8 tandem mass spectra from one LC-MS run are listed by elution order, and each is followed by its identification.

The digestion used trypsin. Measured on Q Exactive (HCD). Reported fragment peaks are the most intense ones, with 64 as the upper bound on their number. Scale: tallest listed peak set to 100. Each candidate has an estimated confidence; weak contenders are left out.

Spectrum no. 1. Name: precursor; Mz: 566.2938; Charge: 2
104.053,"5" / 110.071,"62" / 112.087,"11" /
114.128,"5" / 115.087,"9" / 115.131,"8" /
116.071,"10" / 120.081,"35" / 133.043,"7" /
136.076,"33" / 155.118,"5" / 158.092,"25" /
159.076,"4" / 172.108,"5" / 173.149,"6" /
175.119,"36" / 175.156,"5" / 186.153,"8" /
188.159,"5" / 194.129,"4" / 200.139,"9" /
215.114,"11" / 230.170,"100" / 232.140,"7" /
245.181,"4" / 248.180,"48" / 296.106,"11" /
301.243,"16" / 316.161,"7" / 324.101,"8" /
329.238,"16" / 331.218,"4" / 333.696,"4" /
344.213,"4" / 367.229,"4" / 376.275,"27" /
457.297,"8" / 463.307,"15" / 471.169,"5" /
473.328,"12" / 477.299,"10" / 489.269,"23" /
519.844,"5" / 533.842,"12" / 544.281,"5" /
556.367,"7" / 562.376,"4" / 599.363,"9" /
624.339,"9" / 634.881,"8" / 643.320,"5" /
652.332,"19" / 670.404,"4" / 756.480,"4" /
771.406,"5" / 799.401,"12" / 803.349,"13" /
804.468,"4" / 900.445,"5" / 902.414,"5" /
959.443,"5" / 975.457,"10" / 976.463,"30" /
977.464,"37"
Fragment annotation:
- imm(R-NH3), 112.087
- imm(F), 120.081
- imm(C(cam)), 133.043
- imm(Y), 136.076
- y1-NH3, 158.092
- y1, 175.119
- y2-NH3, 215.114
- tag ion, 230.170
- y2, 232.140
- a1, 301.243
- y3-NH3, 316.161
- b1, 329.238
- int(C[Carbamidomethyl]YF), 471.169
- b2, 489.269
- a3, 624.339
- y5, 643.320
- b3, 652.332
- a4, 771.406
- b4, 799.401
- y6, 803.349
- b5, 900.445
Peptide call: [TMT6plex]-VC[Carbamidomethyl]YFTGR
Estimated probability: 0.99
Precursor mass error: -1.3 ppm

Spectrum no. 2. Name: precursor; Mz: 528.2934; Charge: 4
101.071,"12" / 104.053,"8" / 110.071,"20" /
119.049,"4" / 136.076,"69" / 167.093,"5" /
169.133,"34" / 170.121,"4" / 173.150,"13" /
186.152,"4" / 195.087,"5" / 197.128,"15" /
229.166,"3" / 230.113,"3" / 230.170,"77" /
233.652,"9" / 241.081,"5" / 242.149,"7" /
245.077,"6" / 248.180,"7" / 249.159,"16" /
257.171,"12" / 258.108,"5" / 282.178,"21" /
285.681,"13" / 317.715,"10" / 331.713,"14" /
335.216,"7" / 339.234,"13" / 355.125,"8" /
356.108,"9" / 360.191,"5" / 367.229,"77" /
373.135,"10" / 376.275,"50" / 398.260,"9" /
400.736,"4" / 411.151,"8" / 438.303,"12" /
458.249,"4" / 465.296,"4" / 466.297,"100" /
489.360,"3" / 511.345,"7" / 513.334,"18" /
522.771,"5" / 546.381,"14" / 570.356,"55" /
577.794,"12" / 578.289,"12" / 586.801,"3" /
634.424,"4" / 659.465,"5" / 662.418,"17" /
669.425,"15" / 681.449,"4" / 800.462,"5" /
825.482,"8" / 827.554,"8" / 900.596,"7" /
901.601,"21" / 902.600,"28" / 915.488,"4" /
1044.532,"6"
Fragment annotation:
- imm(Q), 101.071
- imm(M), 104.053
- imm(H), 110.071
- imm(Y), 136.076
- int(GH-CO), 167.093
- int(VP-CO), 169.133
- int(GH), 195.087
- int(VP), 197.128
- int(QE-CO), 230.113
- tag ion, 230.170
- b2^2, 233.652
- int(IQ), 242.149
- int(ED), 245.077
- y2^2, 257.171
- int(QE), 258.108
- b3^2, 282.178
- y3^2, 285.681
- b4^2, 331.713
- y4^2, 335.216
- a1, 339.234
- int(QED-H2O), 355.125
- int(PVY), 360.191
- b1, 367.229
- int(QED), 373.135
- y1, 376.275
- y5^2, 400.736
- a2, 438.303
- y6^2, 458.249
- b2, 466.297
- y2, 513.334
- y7^2, 522.771
- y3, 570.356
- y8-H2O^2, 577.794
- y8-NH3^2, 578.289
- y8^2, 586.801
- a4, 634.424
- b4, 662.418
- y4, 669.425
- y5, 800.462
- b5, 825.482
- y6, 915.488
- y7, 1044.532
Peptide call: [TMT6plex]-HVPVYIQEDMVGHK[TMT6plex]
Estimated probability: 0.99
Precursor mass error: -0.1 ppm

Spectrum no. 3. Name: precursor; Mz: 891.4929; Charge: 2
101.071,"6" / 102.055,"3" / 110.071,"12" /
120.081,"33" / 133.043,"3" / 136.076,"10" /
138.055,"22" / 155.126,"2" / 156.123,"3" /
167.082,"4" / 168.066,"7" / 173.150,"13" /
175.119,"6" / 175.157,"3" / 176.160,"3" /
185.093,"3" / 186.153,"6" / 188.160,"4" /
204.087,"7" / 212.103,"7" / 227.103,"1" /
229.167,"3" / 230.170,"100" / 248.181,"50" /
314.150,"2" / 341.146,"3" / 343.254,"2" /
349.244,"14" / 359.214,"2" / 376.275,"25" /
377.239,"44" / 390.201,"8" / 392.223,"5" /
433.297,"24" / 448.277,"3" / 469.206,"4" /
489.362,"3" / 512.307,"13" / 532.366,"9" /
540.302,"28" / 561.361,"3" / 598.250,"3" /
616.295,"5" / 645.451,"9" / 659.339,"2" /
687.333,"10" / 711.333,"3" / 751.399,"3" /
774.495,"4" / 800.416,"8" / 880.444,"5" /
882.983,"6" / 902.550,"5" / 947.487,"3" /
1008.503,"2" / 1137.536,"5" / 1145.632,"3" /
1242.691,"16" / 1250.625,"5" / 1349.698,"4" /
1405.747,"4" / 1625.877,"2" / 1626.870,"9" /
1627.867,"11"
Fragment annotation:
- imm(Q), 101.071
- imm(E), 102.055
- imm(F), 120.081
- imm(Y), 136.076
- int(PN), 212.103
- tag ion, 230.170
- int(PNE), 341.146
- a1, 349.244
- y1, 376.275
- b1, 377.239
- y2, 433.297
- int(PNEQ), 469.206
- a2, 512.307
- y3, 532.366
- b2, 540.302
- int(PNEQE), 598.250
- y4, 645.451
- int(PNEQEL), 711.333
- b4, 751.399
- y5, 774.495
- b5, 880.444
- p-NH3^2, 882.983
- y6, 902.550
- b6, 1008.503
- b7, 1137.536
- y8, 1145.632
- y9, 1242.691
- b8, 1250.625
- b9, 1349.698
- y10, 1405.747
Peptide call: [TMT6plex]-FYPNEQELVGK[TMT6plex]
Estimated probability: 0.99
Precursor mass error: -3.0 ppm

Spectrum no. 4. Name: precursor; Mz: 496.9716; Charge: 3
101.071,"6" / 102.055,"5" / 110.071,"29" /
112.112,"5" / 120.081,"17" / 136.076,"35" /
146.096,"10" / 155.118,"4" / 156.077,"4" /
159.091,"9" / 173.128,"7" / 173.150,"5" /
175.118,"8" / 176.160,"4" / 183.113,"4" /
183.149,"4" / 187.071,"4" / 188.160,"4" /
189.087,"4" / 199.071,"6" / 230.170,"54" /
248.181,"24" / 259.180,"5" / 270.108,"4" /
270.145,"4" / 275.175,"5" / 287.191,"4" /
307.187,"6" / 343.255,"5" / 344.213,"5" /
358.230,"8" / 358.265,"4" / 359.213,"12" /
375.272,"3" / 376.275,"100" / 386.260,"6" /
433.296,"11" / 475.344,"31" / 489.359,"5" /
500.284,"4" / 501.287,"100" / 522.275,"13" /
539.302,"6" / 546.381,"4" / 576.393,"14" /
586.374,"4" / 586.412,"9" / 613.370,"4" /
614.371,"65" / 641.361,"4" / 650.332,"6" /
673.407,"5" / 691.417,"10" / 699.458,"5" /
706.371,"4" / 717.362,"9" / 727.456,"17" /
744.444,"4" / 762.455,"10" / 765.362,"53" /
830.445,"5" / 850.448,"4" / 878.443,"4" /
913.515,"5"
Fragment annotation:
- int(AD), 187.071
- tag ion, 230.170
- b1, 287.191
- a2, 358.265
- y1, 376.275
- b2, 386.260
- y2, 475.344
- b3, 501.287
- y3, 576.393
- a4, 586.374
- b4, 614.371
- y4-H2O, 673.407
- y4, 691.417
- a5, 699.458
- b5, 727.456
- y5-H2O, 744.444
- y5, 762.455
- b7, 913.515
Peptide call: [TMT6plex]-GVDILADTVK[TMT6plex]
Estimated probability: 0.99
Precursor mass error: -2.4 ppm

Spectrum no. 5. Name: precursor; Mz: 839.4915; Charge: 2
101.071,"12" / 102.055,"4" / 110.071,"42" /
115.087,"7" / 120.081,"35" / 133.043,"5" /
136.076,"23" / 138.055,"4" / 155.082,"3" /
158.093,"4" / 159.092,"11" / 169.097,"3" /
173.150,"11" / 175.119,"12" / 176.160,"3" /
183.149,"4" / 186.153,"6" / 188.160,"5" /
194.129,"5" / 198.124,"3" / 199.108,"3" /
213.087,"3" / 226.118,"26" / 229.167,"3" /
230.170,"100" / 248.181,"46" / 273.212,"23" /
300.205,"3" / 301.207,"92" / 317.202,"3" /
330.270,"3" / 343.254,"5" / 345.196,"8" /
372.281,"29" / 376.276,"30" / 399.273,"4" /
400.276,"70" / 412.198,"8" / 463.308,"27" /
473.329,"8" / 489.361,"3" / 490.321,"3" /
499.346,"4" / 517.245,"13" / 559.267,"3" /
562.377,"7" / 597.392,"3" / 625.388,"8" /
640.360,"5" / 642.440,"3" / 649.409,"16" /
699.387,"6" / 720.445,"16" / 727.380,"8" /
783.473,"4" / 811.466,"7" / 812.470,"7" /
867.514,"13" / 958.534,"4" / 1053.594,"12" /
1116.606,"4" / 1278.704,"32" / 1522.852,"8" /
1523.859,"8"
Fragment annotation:
- imm(Q), 101.071
- imm(F), 120.081
- imm(W), 159.092
- int(PQ-CO), 198.124
- int(PQ), 226.118
- tag ion, 230.170
- a1, 273.212
- b1, 301.207
- a2, 372.281
- y1, 376.276
- b2, 400.276
- int(PQW), 412.198
- y2, 463.308
- int(PQWF), 559.267
- y3, 562.377
- a4, 597.392
- b4, 625.388
- y4, 649.409
- y5, 720.445
- a5, 783.473
- b5, 811.466
- y6, 867.514
- b6, 958.534
- y7, 1053.594
- b8, 1116.606
- y9, 1278.704
Peptide call: [TMT6plex]-AVPQWFASVSK[TMT6plex]
Estimated probability: 0.99
Precursor mass error: +1.7 ppm

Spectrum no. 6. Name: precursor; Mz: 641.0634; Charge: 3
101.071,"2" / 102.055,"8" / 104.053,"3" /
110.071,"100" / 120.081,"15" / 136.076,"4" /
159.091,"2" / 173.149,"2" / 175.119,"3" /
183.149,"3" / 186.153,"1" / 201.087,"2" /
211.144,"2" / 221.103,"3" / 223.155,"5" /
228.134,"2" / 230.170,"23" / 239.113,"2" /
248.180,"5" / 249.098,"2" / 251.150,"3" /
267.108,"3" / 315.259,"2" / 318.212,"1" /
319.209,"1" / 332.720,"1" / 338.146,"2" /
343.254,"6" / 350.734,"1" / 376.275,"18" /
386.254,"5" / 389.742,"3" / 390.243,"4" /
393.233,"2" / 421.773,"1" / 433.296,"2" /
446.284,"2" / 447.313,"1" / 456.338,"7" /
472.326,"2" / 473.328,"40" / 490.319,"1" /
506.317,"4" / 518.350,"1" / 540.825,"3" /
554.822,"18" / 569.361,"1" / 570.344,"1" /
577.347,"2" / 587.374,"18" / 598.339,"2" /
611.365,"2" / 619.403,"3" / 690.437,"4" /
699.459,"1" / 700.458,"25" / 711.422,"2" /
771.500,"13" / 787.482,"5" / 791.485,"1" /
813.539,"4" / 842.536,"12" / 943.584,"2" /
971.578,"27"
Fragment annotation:
- imm(E), 102.055
- imm(M), 104.053
- imm(H), 110.071
- int(AE), 201.087
- int(HI-CO), 223.155
- int(LN), 228.134
- tag ion, 230.170
- int(EH-CO), 239.113
- int(EH-H2O), 249.098
- int(HI), 251.150
- int(EH), 267.108
- a1, 315.259
- int(AEH), 338.146
- b1, 343.254
- y4^2, 350.734
- y1, 376.275
- b2, 456.338
- y2, 473.328
- b8^2, 554.822
- y3-H2O, 569.361
- y3-NH3, 570.344
- b3, 587.374
- b9^2, 611.365
- b4, 700.458
- b5, 771.500
- y5, 813.539
- b6, 842.536
- a7, 943.584
- b7, 971.578
Peptide call: [TMT6plex]-LLMLAAEHILNPK[TMT6plex]
Estimated probability: 0.99
Precursor mass error: +2.5 ppm

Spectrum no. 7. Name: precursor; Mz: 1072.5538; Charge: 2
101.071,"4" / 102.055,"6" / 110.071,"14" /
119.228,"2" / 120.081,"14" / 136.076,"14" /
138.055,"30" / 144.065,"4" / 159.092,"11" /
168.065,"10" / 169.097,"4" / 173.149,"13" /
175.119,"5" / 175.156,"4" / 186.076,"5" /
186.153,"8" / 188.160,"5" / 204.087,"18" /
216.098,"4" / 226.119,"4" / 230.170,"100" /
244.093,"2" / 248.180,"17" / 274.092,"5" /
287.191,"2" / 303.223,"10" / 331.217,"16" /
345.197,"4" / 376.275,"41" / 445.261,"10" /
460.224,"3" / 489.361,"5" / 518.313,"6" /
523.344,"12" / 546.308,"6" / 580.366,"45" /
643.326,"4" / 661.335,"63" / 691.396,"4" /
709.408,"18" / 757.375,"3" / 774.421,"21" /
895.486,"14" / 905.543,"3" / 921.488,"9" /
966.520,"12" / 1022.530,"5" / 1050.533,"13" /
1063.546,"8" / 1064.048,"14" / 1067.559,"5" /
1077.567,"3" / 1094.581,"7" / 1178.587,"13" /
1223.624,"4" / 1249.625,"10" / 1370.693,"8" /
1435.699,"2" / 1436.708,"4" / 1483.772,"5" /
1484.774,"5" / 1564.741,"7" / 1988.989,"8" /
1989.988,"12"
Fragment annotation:
- imm(Q), 101.071
- imm(E), 102.055
- imm(F), 120.081
- imm(W), 159.092
- int(NT), 216.098
- tag ion, 230.170
- a1, 303.223
- b1, 331.217
- y1, 376.275
- b2, 445.261
- a3, 518.313
- y2, 523.344
- b3, 546.308
- y3, 580.366
- b4-H2O, 643.326
- b4, 661.335
- y4-H2O, 691.396
- y4, 709.408
- b5, 774.421
- y5, 895.486
- b6, 921.488
- y6, 966.520
- a7, 1022.530
- b7, 1050.533
- p-H2O^2, 1063.546
- p-NH3^2, 1064.048
- y7, 1094.581
- b8, 1178.587
- y8, 1223.624
- b9, 1249.625
- y9, 1370.693
- b10, 1435.699
- y10, 1483.772
- y10 M+1, 1484.774
- b11, 1564.741
Peptide call: [TMT6plex]-TNTDIFEQAWEGFK[TMT6plex]
Estimated probability: 0.99
Precursor mass error: -2.9 ppm

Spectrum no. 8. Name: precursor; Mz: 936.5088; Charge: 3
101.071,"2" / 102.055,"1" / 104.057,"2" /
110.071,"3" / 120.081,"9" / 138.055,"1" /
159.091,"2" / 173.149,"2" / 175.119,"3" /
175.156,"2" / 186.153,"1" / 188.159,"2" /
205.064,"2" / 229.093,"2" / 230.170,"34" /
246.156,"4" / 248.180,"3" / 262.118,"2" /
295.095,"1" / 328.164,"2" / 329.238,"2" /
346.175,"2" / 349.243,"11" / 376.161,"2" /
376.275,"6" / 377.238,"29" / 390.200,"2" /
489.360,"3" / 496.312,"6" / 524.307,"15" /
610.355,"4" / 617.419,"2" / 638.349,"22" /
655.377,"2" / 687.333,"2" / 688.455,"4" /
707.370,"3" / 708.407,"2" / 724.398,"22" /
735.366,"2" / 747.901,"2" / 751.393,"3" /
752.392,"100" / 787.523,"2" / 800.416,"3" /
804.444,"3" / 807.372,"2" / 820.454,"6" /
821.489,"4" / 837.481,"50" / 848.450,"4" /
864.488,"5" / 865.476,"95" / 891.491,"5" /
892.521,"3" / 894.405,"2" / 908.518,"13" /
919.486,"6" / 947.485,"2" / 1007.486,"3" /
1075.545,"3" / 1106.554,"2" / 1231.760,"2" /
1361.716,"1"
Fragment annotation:
- imm(Q), 101.071
- imm(E), 102.055
- imm(F), 120.081
- tag ion, 230.170
- y1, 376.275
- y2, 489.360
- y3, 617.419
- y4, 688.455
- y5, 787.523
- b5, 807.372
- b6, 894.405
- b7, 1007.486
- b8, 1106.554
- y9, 1231.760
Peptide call: [TMT6plex]-EGFEDSLVNNIEPTFVVAQIK[TMT6plex]
Estimated probability: 0.90
Precursor mass error: -4.0 ppm